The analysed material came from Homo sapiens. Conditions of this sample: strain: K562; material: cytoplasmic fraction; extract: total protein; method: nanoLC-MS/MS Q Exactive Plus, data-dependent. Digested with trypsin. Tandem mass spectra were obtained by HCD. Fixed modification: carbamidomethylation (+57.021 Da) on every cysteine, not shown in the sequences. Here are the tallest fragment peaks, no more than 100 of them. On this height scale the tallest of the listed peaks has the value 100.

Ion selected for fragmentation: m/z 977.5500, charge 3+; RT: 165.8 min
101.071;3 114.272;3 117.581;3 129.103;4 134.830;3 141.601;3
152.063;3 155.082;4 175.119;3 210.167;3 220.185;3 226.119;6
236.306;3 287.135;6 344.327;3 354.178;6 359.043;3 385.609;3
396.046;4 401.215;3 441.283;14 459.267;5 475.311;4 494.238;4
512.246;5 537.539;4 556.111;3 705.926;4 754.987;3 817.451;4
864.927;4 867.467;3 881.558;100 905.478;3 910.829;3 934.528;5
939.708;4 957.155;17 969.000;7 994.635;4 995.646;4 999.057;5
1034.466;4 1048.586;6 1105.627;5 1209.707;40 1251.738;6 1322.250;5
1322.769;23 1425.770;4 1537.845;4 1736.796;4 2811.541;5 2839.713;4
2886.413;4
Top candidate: ASAGPQPLLVQSCKAVAEQIPLLVQGVR at M+1
Reliability: fairly high
Could also be: nothing close
PTMs: only the fixed ones; Calculated monoisotopic mass: 2928.6219 Da; Cleavages seen: 9 of 27; Protein's organism: Homo sapiens; Order not fixed by the main ion series: A1-G4, P5-Q6, P7-V10, Q11-V16, E18-Q19, P21-V24, Q25-V27
Peak labels: 175.119 -> y1, 459.267 -> y4, 881.558 -> y8, 441.283 -> y8^2, 994.635 -> y9, 1251.738 -> y11, 1322.769 -> y12, 1209.707 -> y22^2, 1322.250 -> y24^2, 287.135 -> b4, 512.246 -> b6, 934.528 -> b10, 494.238 -> b6-18, 817.451 -> b9-18, 155.082 -> internal GP, 226.119 -> internal PQ, 354.178 -> internal AGPQ, 101.071 -> imm(Q), 995.646 -> y9 M+1